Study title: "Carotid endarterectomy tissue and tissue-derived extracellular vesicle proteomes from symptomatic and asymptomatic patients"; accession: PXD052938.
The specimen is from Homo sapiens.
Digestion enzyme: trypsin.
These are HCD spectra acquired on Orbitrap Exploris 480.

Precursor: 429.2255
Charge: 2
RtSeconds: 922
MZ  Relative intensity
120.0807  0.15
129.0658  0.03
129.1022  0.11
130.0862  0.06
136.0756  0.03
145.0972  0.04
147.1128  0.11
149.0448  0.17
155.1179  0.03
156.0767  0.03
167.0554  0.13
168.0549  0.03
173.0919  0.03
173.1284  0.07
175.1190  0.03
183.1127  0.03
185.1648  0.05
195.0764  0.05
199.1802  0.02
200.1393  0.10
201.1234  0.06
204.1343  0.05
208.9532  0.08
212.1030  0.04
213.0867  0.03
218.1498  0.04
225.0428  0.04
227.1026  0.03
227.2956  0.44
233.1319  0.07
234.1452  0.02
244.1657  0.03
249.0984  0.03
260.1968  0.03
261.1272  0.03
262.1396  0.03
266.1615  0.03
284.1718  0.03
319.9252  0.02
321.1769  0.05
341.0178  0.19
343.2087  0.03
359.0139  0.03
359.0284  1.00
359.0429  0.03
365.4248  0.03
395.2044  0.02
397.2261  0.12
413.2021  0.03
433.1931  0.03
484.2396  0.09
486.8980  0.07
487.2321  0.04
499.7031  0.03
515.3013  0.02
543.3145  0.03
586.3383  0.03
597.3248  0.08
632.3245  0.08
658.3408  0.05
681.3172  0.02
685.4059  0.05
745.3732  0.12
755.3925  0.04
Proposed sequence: M[Oxidation]LIYSSK, probability 80%; M[Oxidation]LLYSSK, probability 5%
These differ only by I and L, which have the same mass.
Precursor neutral mass: 856.436 Da
Labelled peaks (first sequence): 397.2261: prec-CH4SO++ | 129.1022: y1-H2O | 147.1128: y1 | 484.2396: y4 | 597.3248: y5 | 233.1319: a2 | 130.0862: y1-NH3 | 321.1769: y3 | 136.0756: imm. Y | 261.1272: b2 | 234.1452: y2